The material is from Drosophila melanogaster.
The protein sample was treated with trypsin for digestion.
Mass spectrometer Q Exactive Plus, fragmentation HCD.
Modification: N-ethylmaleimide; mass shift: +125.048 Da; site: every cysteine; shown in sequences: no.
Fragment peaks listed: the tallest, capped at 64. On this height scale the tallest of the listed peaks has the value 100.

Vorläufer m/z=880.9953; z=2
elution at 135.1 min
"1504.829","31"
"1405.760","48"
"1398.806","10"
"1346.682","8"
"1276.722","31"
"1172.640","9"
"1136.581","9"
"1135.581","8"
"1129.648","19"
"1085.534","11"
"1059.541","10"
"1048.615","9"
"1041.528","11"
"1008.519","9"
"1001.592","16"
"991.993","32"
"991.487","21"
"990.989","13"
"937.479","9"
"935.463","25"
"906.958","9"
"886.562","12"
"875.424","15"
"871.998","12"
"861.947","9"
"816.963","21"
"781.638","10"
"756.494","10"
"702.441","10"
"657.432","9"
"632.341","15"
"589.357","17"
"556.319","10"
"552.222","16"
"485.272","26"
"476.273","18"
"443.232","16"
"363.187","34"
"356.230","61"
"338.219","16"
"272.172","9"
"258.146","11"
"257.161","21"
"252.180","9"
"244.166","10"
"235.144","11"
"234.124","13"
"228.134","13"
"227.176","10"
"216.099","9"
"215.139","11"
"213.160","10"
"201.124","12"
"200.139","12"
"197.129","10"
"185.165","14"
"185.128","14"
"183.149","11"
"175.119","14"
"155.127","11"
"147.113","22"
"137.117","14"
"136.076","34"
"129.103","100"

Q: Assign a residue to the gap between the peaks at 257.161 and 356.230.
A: With a residue mass of 99.068, valine (V) matches the gap of 99.069.

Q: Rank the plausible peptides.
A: GAKVEFQDALLLLSEK
Confidence: near certain

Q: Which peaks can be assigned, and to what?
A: 129.103 is y(1)-18 | 356.230 is b(4) | 1405.760 is y(12) | 363.187 is y(3) | 1276.722 is y(11) | 1504.829 is y(13) | 485.272 is b(5) | 147.113 is y(1) | 257.161 is b(3) | 816.963 is y(14)^2 | 1129.648 is y(10) | 476.273 is y(4) | 589.357 is y(5) | 338.219 is b(4)-18 | 1001.592 is y(9) | 632.341 is b(6) | 875.424 is b(8) | 185.128 is int(AL) | 200.139 is int(AK) | 201.124 is int(LS) | 871.998 is precursor-18^2 | 886.562 is y(8) | 1041.528 is b(10)-18 | 258.146 is y(2)-18 | 1398.806 is b(13) | 1059.541 is b(10) | 227.176 is int(LL) | 702.441 is y(6) | 556.319 is y(10)-18^2 | 1172.640 is b(11)

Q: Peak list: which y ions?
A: y1, y3, y4, y5, y6, y8, y9, y10, y11, y12, y13 and y14.

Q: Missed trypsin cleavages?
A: Count: 1. Location: after K3.

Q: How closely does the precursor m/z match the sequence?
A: From the calculated m/z, 880.9933, an error of +2.3 ppm follows.